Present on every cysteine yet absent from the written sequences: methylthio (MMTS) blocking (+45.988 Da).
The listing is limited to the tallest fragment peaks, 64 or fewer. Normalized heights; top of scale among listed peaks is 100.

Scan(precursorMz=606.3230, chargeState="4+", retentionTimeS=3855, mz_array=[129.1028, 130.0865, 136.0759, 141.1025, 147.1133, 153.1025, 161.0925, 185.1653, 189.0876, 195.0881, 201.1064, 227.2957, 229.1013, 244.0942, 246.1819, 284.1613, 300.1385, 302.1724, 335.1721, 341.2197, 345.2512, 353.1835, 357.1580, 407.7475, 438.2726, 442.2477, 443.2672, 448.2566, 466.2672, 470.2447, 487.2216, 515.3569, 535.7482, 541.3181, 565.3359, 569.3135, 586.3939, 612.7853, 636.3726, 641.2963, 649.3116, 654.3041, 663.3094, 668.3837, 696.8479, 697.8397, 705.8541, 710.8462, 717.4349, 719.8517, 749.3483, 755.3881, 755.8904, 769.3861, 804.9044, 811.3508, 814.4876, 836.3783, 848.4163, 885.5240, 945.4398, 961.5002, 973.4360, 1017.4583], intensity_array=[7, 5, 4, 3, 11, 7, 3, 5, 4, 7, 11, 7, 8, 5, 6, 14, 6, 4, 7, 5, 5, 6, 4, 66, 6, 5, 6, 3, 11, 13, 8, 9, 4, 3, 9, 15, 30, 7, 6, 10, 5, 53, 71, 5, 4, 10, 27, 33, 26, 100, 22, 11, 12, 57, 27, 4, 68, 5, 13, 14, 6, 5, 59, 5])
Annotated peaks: 129.1028 = y1-H2O+ | 130.0865 = y1-NH3+ | 147.1133 = y1+ | 161.0925 = internal-TS-CO | 189.0876 = internal-TS | 201.1064 = internal-PM-CO | 229.1013 = internal-PM | 246.1819 = y2+ | 300.1385 = internal-APM | 341.2197 = internal-AGLV | 345.2512 = y3+ | 353.1835 = internal-PPGT | 357.1580 = internal-PMAG | 407.7475 = y8++ | 443.2672 = y9++ | 466.2672 = internal-PPGTI | 470.2447 = internal-PMAGL | 487.2216 = b9++ | 515.3569 = y5+ | 535.7482 = b10++ | 565.3359 = internal-PPGTIV | 569.3135 = internal-PMAGLV | 586.3939 = y6+ | 612.7853 = b12++ | 654.3041 = b13-H2O++ | 663.3094 = b13++ | 710.8462 = b14-H2O++ | 717.4349 = y7+ | 719.8517 = b14++ | 749.3483 = b7+ | 769.3861 = b15++ | 804.9044 = b16++ | 814.4876 = y8+ | 836.3783 = b8+ | 885.5240 = y9+ | 945.4398 = a9+ | 973.4360 = b9+
Top candidate: RTSSETSSHPPGTIVAPMAGLVVK
Probability: 0.99
Molecular formula: C104H176N30O34S; Monoisotopic mass: 2421.2686 Da; Error: -2.4 ppm; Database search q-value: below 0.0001; Order taken from the database: R1-S7, P11-G12, G20-L21

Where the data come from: Species sampled: Arabidopsis thaliana. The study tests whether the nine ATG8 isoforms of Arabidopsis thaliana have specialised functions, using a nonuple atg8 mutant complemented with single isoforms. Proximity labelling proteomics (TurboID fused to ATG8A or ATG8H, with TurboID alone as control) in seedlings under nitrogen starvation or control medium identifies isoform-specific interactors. Sample conditions: strain: Col-0; material: seedlings, 7-day-old; extract: streptavidin pull-down of biotinylated proteins, on-bead trypsin digest. Digestion enzyme: trypsin. Note that the data were acquired on Orbitrap Exploris 480 with HCD fragmentation.